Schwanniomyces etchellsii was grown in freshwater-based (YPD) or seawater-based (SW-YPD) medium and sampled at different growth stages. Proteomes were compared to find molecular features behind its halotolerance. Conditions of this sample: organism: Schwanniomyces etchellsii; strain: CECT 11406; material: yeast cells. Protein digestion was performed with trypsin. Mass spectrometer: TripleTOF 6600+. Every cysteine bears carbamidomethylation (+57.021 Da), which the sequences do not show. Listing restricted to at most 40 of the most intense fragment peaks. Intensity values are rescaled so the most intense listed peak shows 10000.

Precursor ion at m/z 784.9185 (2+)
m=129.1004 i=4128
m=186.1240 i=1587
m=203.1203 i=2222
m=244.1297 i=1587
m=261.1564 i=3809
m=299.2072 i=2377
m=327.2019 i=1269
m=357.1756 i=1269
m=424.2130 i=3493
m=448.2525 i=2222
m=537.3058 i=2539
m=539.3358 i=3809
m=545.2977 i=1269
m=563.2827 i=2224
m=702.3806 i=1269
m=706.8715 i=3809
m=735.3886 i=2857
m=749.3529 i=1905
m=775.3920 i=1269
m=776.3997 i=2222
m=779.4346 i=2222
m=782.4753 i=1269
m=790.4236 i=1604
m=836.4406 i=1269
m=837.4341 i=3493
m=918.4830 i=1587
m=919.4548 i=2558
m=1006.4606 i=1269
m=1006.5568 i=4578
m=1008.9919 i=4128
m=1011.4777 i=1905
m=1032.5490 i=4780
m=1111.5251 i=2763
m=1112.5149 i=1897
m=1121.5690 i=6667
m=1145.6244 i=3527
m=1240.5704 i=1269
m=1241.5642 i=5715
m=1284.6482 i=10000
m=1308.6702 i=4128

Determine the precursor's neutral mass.
Multiplying (m/z − 1.00728) by 2 gives a neutral mass of 1567.822 Da.

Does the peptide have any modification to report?
No, none.

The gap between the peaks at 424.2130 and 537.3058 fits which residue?
Peak-to-peak difference 113.0928; matches leucine or isoleucine (L/I), residue mass 113.0841.

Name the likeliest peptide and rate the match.
1. VGKYDNIEILYNK: confident

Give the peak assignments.
129.1004 = a2, 186.1240 = internal-GK, 244.1297 = y2-NH3, 261.1564 = y2, 357.1756 = internal-NIE, 424.2130 = y3, 448.2525 = b4, 537.3058 = y4, 563.2827 = b5, 706.8715 = y11²⁺, 735.3886 = y12²⁺, 776.3997 = p-NH3²⁺, 779.4346 = y6, 790.4236 = b7, 919.4548 = b8, 1006.5568 = y8, 1032.5490 = b9, 1121.5690 = y9, 1145.6244 = b10, 1284.6482 = y10, 1308.6702 = b11

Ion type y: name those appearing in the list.
y2, y3, y4, y6, y8, y9, y10, y11 and y12.